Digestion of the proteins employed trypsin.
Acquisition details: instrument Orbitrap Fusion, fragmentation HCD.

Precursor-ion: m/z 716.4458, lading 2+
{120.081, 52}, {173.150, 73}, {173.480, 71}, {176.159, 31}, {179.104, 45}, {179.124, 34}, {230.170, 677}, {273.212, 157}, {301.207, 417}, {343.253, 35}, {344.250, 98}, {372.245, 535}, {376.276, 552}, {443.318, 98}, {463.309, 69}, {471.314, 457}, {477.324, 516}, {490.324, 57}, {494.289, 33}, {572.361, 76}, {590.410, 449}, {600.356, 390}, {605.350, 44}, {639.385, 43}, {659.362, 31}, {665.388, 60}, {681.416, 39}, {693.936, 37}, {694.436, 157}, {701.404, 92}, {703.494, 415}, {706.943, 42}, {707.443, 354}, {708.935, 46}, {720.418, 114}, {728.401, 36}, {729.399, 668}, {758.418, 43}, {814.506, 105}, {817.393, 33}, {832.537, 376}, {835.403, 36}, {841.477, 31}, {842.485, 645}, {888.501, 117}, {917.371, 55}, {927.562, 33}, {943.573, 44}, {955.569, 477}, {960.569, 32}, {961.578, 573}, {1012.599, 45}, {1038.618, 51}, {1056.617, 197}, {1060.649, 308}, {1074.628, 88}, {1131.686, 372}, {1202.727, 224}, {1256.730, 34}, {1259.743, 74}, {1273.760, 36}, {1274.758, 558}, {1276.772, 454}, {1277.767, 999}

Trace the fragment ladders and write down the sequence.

The precursor m/z of 716.4458 at charge 2+ translates to a neutral mass of 1430.877 Da.

y ions, from the C-terminus, starting at water plus a proton (19.018):
y1 376.276: +357.258 = K(+229.16)
y2 477.324: +101.048 = T
y3 590.410: +113.086 = L/I
y4 703.494: +113.084 = L/I
y5 832.537: +129.043 = E
y6 961.578: +129.041 = E
y7 1060.649: +99.071 = V
y8 1131.686: +71.037 = A
Final y -> MH+: 300.20 = A with the terminal +229.16

b ladder from the N-terminus, baseline proton = 1.007:
b1 301.207: +300.200 = A with the terminal +229.16
b2 372.245: +71.038 = A
b3 471.314: +99.069 = V
b4 600.356: +129.042 = E
b5 729.399: +129.043 = E
b6 842.485: +113.086 = L/I
b7 955.569: +113.084 = L/I
b8 1056.617: +101.048 = T
MH+ less water exceeds the last b ion by 357.26, corresponding to K(+229.16)

The matched peptide is [TMT6plex]-AAVEELLTK[TMT6plex], calculated mass 1430.875 Da. The masses do not tell L from I, so that choice is not read from the ladders.

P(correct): 99%
Fragment annotation: 230.170 whole tag, 729.399 b5, 842.485 b6, 961.578 y6, 376.276 y1, 372.245 b2, 477.324 y2, 955.569 b7, 471.314 b3, 590.410 y3, 301.207 b1, 703.494 y4, 600.356 b4, 832.537 y5, 1131.686 y8, 707.443 parent-H2O++, 1060.649 y7, 1056.617 b8, 273.212 a1, 443.318 a3, 344.250 a2, 701.404 a5, 572.361 a4, 943.573 y6-H2O